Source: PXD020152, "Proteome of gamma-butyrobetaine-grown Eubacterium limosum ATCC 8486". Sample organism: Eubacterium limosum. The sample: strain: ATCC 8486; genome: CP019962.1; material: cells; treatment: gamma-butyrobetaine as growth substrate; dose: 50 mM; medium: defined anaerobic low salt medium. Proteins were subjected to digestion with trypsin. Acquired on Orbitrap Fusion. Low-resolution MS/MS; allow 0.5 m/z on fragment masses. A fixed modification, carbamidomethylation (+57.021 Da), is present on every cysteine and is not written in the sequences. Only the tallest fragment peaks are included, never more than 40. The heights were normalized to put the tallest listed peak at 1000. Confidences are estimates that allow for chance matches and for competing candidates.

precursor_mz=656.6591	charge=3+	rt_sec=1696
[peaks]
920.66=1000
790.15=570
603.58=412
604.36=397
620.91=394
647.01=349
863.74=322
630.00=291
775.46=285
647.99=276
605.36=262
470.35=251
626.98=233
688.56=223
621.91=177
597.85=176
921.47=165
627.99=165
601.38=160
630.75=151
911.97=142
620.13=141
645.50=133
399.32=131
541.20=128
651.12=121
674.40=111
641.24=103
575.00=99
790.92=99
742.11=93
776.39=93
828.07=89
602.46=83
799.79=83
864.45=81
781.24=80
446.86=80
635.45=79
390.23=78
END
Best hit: KNFPTYSLEISSMASHR (secure)
Modifications: none; Molecular formula: C86H134N24O27S; Error: -0.8 ppm; Bonds covered: 9 of 16; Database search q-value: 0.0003; Neutral mass: 1966.955 Da; Residues whose order the peaks leave open: P4-E9, S15-R17
Peaks accounted for: 920.66 -> y(16)^2+, 790.15 -> y(14)^2+, 863.74 -> y(15)^2+, 775.46 -> y(7), 470.35 -> y(4), 601.38 -> y(5), 399.32 -> y(3), 541.20 -> b(9)^2+, 641.24 -> b(11)^2+, 776.39 -> y(7) M+1, 602.46 -> y(5) M+1, 390.23 -> b(3)